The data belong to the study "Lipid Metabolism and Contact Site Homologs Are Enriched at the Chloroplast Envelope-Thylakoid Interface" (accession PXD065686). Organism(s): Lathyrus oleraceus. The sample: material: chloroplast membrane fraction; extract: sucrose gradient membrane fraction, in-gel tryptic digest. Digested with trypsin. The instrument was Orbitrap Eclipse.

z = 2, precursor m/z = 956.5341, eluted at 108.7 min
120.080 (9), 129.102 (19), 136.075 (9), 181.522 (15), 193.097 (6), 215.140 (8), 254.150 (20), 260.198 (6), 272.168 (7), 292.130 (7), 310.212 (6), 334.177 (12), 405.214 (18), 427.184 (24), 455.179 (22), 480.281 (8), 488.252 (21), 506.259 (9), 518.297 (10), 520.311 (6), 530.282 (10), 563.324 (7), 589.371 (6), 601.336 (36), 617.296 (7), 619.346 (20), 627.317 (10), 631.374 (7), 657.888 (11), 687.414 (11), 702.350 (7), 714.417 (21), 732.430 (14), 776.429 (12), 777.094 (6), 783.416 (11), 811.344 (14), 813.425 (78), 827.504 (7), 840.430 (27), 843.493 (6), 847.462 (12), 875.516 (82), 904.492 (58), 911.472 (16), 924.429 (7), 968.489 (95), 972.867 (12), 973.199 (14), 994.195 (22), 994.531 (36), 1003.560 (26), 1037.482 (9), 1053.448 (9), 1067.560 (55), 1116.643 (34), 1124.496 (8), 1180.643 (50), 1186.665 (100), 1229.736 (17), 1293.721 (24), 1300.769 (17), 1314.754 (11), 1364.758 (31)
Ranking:
  LTLGYAILVGAGGVM[Oxidation]GYLK, 0.99
PTMs: oxidation on M15 | Precursor mass error: -0.2 ppm | Matched intensity: 52% | Bonds covered: 12 of 18 | Observed mass: 1911.054 Da | Stretches of unproven order: L1-T2, L3-Y5, G13-V14, G16-Y17, L18-K19
Interpreted peaks:
120.080 9 ?
129.102 19 y1-H2O
136.075 9 immonium Y
181.522 15 ?
193.097 6 ?
215.140 8 b2
254.150 20 ?
260.198 6 y2
272.168 7 ?
292.130 7 internal-GYA
310.212 6 b3-H2O
334.177 12 internal-LGY
405.214 18 internal-LGYA
427.184 24 ?
455.179 22 ?
480.281 8 y4
488.252 21 ?
506.259 9 ?
518.297 10 ?
520.311 6 ?
530.282 10 ?
563.324 7 y5-CH4SO
589.371 6 ?
601.336 36 b6-H2O
617.296 7 ?
619.346 20 b6
627.317 10 y5
631.374 7 ?
657.888 11 ?
687.414 11 ?
702.350 7 ?
714.417 21 b7-H2O
732.430 14 b7
776.429 12 y8-CH4SO
777.094 6 ?
783.416 11 y7
811.344 14 ?
813.425 78 ?
827.504 7 b8-H2O
840.430 27 y8
843.493 6 ?
847.462 12 ?
875.516 82 ?
904.492 58 y10-CH4SO
911.472 16 y9
924.429 7 ?
968.489 95 y10
972.867 12 ?
973.199 14 ?
994.195 22 ?
994.531 36 ?
1003.560 26 y11-CH4SO
1037.482 9 ?
1053.448 9 ?
1067.560 55 y11
1116.643 34 y12-CH4SO
1124.496 8 ?
1180.643 50 y12
1186.665 100 ?
1229.736 17 y13-CH4SO
1293.721 24 y13
1300.769 17 y14-CH4SO
1314.754 11 ?
1364.758 31 y14